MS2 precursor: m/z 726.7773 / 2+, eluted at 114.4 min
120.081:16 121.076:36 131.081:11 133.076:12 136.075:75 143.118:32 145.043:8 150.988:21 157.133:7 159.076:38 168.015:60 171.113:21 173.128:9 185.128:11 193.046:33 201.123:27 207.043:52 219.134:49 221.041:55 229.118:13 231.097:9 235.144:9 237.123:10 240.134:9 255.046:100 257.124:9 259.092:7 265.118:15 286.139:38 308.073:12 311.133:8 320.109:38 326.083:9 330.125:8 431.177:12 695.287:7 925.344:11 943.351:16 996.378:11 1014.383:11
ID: AC[Methylthio]VYTTEEALASC[Methylthio]
How sure: 0.99
PTMs: methylthio (MMTS) blocking on C2 and methylthio (MMTS) blocking on C13 | Elemental formula: C58H93N13O22S4 | Theoretical neutral mass: 1451.5441 Da | Bonds covered: 7 of 12 | Specificity: one end was not made by the enzyme | Residues whose order the peaks leave open: A1-C2, Y4-E8
Labelled peaks:
120.081 16 ?
121.076 36 ?
131.081 11 int. AS-CO
133.076 12 ?
136.075 75 imm(Y)
143.118 32 ?
145.043 8 ?
150.988 21 ?
157.133 7 int. AL-CO
159.076 38 int. AS
168.015 60 y1
171.113 21 ?
173.128 9 ?
185.128 11 int. AL
193.046 33 a2
201.123 27 ?
207.043 52 ?
219.134 49 ?
221.041 55 b2
229.118 13 ?
231.097 9 int. TE
235.144 9 ?
237.123 10 int. YT-CO
240.134 9 ?
255.046 100 y2
257.124 9 ?
259.092 7 int. EE
265.118 15 int. YT
286.139 38 ?
308.073 12 y3-H2O
311.133 8 ?
320.109 38 b3
326.083 9 y3
330.125 8 ?
431.177 12 int. TEEA
695.287 7 ?
925.344 11 b8-H2O
943.351 16 b8
996.378 11 b9-H2O
1014.383 11 b9

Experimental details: Material from Marchantia polymorpha was analysed. Cleaved with trypsin. The fragmentation method was HCD, and the measurements were made on Orbitrap Exploris 480.